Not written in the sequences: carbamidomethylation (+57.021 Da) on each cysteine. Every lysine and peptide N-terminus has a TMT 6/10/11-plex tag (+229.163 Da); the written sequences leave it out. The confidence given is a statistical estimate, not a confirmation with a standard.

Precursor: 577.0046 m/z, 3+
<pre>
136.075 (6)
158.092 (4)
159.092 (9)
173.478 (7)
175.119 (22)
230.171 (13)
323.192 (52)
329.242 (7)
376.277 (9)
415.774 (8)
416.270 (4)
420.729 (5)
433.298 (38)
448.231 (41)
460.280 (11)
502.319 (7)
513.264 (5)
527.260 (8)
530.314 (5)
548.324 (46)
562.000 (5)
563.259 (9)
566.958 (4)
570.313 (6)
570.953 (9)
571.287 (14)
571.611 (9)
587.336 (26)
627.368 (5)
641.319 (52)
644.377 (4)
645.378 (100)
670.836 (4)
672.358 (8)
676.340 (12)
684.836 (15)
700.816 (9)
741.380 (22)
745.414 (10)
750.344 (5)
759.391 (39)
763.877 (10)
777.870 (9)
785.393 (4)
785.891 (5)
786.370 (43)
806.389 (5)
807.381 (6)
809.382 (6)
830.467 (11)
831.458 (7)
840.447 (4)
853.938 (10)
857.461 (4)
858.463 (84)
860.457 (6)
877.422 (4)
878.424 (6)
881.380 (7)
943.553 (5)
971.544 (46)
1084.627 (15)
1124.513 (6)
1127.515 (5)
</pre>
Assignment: VMPDSVLLPN[Deamidated]GK
Match confidence: near certain, 99%
Next best: n/a
Elemental formula: C72[13C]8H135N15[15N]2O22S
Monoisotopic mass: 1727.9897 Da
Precursor error: +1.3 ppm
Bond coverage: 10 of 11
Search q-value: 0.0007
Protein: Galactose oxidase-like Early set domain-containing protein (CHLRE_17g732350v5, A0A2K3CR29)
Residues: 860-871
Taxon: Chlamydomonas reinhardtii
Observed mass: 1727.992 Da
Matched peaks:
<pre>
136.075 (6) "n/a"
158.092 (4) "n/a"
159.092 (9) "n/a"
173.478 (7) "n/a"
175.119 (22) "n/a"
230.171 (13) "intact tag"
323.192 (52) "y(4)^2"
329.242 (7) "b(1)"
376.277 (9) "y(1)"
415.774 (8) "n/a"
416.270 (4) "y(2)-NH3"
420.729 (5) "n/a"
433.298 (38) "y(2)"
448.231 (41) "n/a"
460.280 (11) "b(2)"
502.319 (7) "n/a"
513.264 (5) "n/a"
527.260 (8) "n/a"
530.314 (5) "y(3)-H2O"
548.324 (46) "y(3)"
562.000 (5) "n/a"
563.259 (9) "n/a"
566.958 (4) "n/a"
570.313 (6) "n/a"
570.953 (9) "n/a"
571.287 (14) "n/a"
571.611 (9) "n/a"
587.336 (26) "n/a"
627.368 (5) "y(4)-H2O"
641.319 (52) "n/a"
644.377 (4) "n/a"
645.378 (100) "y(4)"
670.836 (4) "n/a"
672.358 (8) "b(4)"
676.340 (12) "n/a"
684.836 (15) "n/a"
700.816 (9) "n/a"
741.380 (22) "b(5)-H2O"
745.414 (10) "n/a"
750.344 (5) "n/a"
759.391 (39) "b(5)"
763.877 (10) "n/a"
777.870 (9) "n/a"
785.393 (4) "n/a"
785.891 (5) "n/a"
786.370 (43) "n/a"
806.389 (5) "n/a"
807.381 (6) "n/a"
809.382 (6) "n/a"
830.467 (11) "a(6)"
831.458 (7) "n/a"
840.447 (4) "b(6)-H2O"
853.938 (10) "n/a"
857.461 (4) "n/a"
858.463 (84) "b(6)"
860.457 (6) "n/a"
877.422 (4) "n/a"
878.424 (6) "n/a"
881.380 (7) "n/a"
943.553 (5) "a(7)"
971.544 (46) "b(7)"
1084.627 (15) "b(8)"
1124.513 (6) "n/a"
1127.515 (5) "n/a"
</pre>

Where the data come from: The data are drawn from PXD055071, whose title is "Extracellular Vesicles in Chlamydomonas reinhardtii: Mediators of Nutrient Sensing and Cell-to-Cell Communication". The sample derives from Chlamydomonas reinhardtii. Sample conditions: material: extracellular vesicles from culture medium. Cleavage enzyme: trypsin. Acquisition details: instrument Orbitrap Fusion, fragmentation HCD.